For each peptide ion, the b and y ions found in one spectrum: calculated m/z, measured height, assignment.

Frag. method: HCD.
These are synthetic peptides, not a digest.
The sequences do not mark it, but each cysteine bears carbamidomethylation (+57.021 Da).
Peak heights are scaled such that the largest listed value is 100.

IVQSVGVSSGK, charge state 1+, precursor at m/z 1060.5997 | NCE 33
147.113 2 y1
204.134 7 y2
213.160 9 b2
291.166 13 y3
341.218 26 b3
378.198 55 y4
428.250 21 b4
477.267 24 y5
527.319 7 b5
534.288 100 y6
584.340 29 b6
633.357 36 y7
683.409 14 b7
720.389 51 y8
770.441 3 b8
848.447 25 y9
947.516 9 y10

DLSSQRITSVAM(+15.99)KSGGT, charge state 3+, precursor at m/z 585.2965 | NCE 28
120.066 4 y1
229.118 25 b2
316.150 4 b3
334.158 5 y7^2+
344.175 3 b6^2+
383.692 3 y8^2+
400.717 1 b7^2+
449.235 6 y5
451.241 3 b8^2+
494.757 2 b9^2+
596.271 10 y6
612.324 3 y12^2+
667.308 24 y7
676.354 7 y13^2+
687.342 3 b6
719.870 20 y14^2+
763.386 100 y15^2+
766.376 5 y8
789.401 2 b15^2+
800.426 3 b7
853.408 7 y9
901.474 3 b8
954.456 4 y10
988.506 6 b9
1087.574 2 b10

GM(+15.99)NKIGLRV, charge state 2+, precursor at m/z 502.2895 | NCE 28
205.064 22 b2
274.187 10 y2
319.107 10 b3
343.240 5 y6^2+
387.271 5 y3
400.261 27 y7^2+
443.750 15 b8^2+
444.293 83 y4
447.202 8 b4
473.779 12 y8^2+
557.377 100 y5
560.286 18 b5
685.472 22 y6
799.515 45 y7

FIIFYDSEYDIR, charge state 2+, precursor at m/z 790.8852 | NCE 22
175.119 6 y1
261.160 100 b2
288.203 16 y2
374.244 53 b3
403.230 6 y3
521.312 20 b4
530.733 2 y8^2+
566.293 10 y4
604.267 5 y9^2+
660.809 43 y10^2+
684.376 10 b5
695.336 6 y5
717.351 3 y11^2+
782.368 21 y6
799.403 6 b6
886.435 2 b7
897.395 46 y7
1015.477 2 b8
1060.458 68 y8
1178.540 2 b9
1207.527 79 y9
1293.567 4 b10
1320.611 51 y10
1406.651 1 b11

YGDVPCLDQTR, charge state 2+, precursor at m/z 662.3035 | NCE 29
175.119 1 y1
221.092 4 b2
336.119 55 b3
404.225 5 y3
435.187 5 b4
445.213 28 y7^2+
494.748 2 y8^2+
519.252 3 y4
632.336 4 y5
792.367 8 y6
889.420 100 y7
988.488 3 y8
1103.515 2 y9
1160.536 3 y10

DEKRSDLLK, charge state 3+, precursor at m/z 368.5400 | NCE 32
147.113 94 y1
245.077 13 b2
260.197 32 y2
308.656 19 b5^2+
366.170 95 b6^2+
366.224 16 y6^2+
373.281 17 y3
422.712 10 b7^2+
430.272 42 y7^2+
494.793 15 y8^2+
575.340 5 y5
616.305 40 b5
731.332 100 b6
844.416 38 b7

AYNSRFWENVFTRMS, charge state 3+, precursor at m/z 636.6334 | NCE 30
106.050 4 y1
235.108 14 b2
321.157 3 y5^2+
393.191 4 y3
463.219 2 b7^2+
494.239 24 y4
527.741 6 b8^2+
584.762 10 b9^2+
592.284 7 b5
634.296 6 b10^2+
641.308 100 y5
736.859 5 y11^2+
739.352 6 b6
740.376 15 y6
780.375 11 y12^2+
837.396 73 y13^2+
854.419 20 y7
918.928 6 y14^2+
925.432 11 b7
983.461 10 y8
1168.517 17 b9

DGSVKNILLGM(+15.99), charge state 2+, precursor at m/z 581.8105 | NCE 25
166.053 35 y1
223.075 100 y2
260.088 2 b3
336.159 38 y3
359.156 2 b4
414.235 3 b8^2+
449.243 9 y4
470.777 2 b9^2+
487.251 3 b5
499.287 3 b10^2+
601.294 3 b6
676.370 1 y6
714.378 15 b7
804.465 8 y7
827.462 37 b8
903.533 2 y8
940.546 58 b9
997.568 18 b10

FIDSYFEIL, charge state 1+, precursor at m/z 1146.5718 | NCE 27
245.186 25 y2
261.160 50 b2
376.187 88 b3
463.219 57 b4
626.282 60 b5
773.350 46 b6
902.393 100 b7

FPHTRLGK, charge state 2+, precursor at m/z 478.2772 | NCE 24
245.128 5 b2
356.217 100 y6^2+
382.187 2 b3
404.743 24 y7^2+
574.367 5 y5
711.426 12 y6

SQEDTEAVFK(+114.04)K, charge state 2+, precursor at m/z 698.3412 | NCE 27
147.113 17 y1
216.098 80 b2
345.140 17 b3
389.251 21 y2
460.167 11 b4
536.319 46 y3
561.215 10 b5
635.388 24 y4
706.425 37 y5
761.295 14 b7
835.467 31 y6
860.363 8 b8
936.515 35 y7
1051.542 54 y8
1180.584 100 y9

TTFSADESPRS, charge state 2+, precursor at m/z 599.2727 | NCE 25
203.103 100 b2
262.151 2 y2
350.171 11 b3
359.204 26 y3
381.175 3 y7^2+
424.691 3 y8^2+
437.203 14 b4
446.236 35 y4
498.225 92 y9^2+
508.240 4 b5
546.751 2 b10^2+
548.749 11 y10^2+
575.278 29 y5
623.267 4 b6
690.305 53 y6
752.310 2 b7
761.342 51 y7
839.342 1 b8
848.374 84 y8
995.443 80 y9
1096.491 2 y10

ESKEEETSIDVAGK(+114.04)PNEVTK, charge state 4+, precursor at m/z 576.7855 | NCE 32
147.113 5 y1
248.160 9 y2
344.187 11 y6^2+
347.229 4 y3
465.256 7 y7^2+
474.219 2 b4
476.271 3 y4
493.767 9 y8^2+
529.285 24 y9^2+
574.751 2 b10^2+
578.820 9 y10^2+
590.314 5 y5
603.262 3 b5
636.333 14 y11^2+
687.367 100 y6
692.875 4 y12^2+
732.305 5 b6
736.391 5 y13^2+
786.915 2 y14^2+
833.352 2 b7
920.384 5 b8
929.505 5 y7
986.527 23 y8
1057.564 17 y9
1148.495 3 b10
1156.632 2 y10
1271.659 2 y11

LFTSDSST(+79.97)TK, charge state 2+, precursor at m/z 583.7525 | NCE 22
147.113 2 y1
261.160 45 b2
362.207 7 b3
449.239 2 b4
453.676 6 y8^2+
527.210 6 y9^2+
564.266 3 b5
603.239 4 y5
718.266 7 y6
805.298 19 y7
906.345 100 y8
1053.414 9 y9